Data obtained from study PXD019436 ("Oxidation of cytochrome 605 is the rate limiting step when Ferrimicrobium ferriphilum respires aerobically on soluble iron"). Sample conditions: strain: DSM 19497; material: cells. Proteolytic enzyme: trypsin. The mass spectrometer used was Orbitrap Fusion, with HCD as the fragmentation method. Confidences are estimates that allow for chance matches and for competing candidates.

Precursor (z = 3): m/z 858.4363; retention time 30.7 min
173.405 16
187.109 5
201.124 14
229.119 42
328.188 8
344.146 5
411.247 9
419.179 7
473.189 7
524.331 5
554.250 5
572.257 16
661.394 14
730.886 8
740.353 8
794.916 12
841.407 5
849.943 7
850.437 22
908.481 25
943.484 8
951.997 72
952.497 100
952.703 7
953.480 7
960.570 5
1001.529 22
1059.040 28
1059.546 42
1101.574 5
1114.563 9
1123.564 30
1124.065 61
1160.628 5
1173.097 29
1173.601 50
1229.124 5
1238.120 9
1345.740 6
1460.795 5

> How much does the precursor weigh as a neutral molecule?
The calculation (m/z − 1.00728) × 3 returns 2572.287 Da.

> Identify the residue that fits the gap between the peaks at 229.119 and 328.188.
The gap is 99.069, which matches valine (V), residue mass 99.068.

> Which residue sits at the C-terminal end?
Arginine, written R.

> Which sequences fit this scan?
VEVEDVSVQQDANEASLVHIHVR (confidence 0.99)

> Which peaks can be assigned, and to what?
- 187.109: int. VS
- 201.124: a2
- 229.119: b2
- 328.188: b3
- 344.146: int. VED
- 411.247: y3
- 473.189: int. EVED
- 524.331: y4
- 554.250: b5-H2O
- 572.257: b5
- 661.394: y5
- 730.886: y13^2+
- 740.353: b7-H2O
- 794.916: y14^2+
- 849.943: y15-H2O^2+
- 850.437: y15-NH3^2+
- 908.481: y16^2+
- 943.484: y17-NH3^2+
- 951.997: y17^2+
- 952.497: y17^2+ 13C
- 960.570: y8
- 1001.529: y18^2+
- 1059.040: y19^2+
- 1059.546: y19^2+ 13C
- 1114.563: y20-H2O^2+
- 1123.564: y20^2+
- 1124.065: y20^2+ 13C
- 1173.097: y21^2+
- 1173.601: y21^2+ 13C
- 1345.740: y12

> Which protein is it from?
25-like lysozyme (FEAC_09180, A0A0D8FVT8), residues 115 to 137.